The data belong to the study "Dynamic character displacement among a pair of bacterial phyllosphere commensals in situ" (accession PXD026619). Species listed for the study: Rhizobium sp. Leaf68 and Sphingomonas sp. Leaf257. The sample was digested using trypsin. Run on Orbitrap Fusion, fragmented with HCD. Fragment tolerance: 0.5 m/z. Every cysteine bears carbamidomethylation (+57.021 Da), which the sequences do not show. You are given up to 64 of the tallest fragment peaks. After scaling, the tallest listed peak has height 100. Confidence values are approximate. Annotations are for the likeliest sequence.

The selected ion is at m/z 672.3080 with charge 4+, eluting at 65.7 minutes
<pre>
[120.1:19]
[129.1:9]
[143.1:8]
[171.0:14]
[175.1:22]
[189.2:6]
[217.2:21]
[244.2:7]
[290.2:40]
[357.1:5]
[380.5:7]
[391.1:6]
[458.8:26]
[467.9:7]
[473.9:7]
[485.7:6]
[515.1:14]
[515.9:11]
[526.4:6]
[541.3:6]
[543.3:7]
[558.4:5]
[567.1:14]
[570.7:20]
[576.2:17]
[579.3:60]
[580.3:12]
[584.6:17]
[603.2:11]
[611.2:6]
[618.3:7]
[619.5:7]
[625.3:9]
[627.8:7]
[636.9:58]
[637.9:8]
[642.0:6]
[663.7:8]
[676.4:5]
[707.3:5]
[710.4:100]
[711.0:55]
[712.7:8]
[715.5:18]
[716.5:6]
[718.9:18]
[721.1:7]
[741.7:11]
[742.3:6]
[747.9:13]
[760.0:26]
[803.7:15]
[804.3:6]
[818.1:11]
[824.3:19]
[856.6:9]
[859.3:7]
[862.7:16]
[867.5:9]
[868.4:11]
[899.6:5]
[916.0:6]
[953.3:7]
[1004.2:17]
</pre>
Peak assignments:
120.1  imm. F
175.1  y(1)
189.2  a(2)
217.2  b(2)
290.2  y(2)
458.8  y(8)++
541.3  b(10)++
579.3  y(10)++
584.6  b(11)++
625.3  b(12)-H2O++
636.9  y(11)++
710.4  y(12)++
715.5  y(19)+++
747.9  y(20)+++
760.0  y(13)++
803.7  y(14)++
824.3  y(22)+++
859.3  y(7)
862.7  y(23)+++
867.5  y(15)++
953.3  b(9)
1004.2  y(18)++
Best hit: TDDNPHGTDQSVFDQIGQGLRDDR
Match probability: 99%
PTMs: none | Theoretical neutral mass: 2685.2015 Da | Precursor mass error: +0.5 ppm | Bond coverage: 15 of 23 | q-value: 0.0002 | Protein match: Arylesterase (SB4_00695, A0A147J3P0) | Location: 129-152 | Measured neutral mass: 2685.203 Da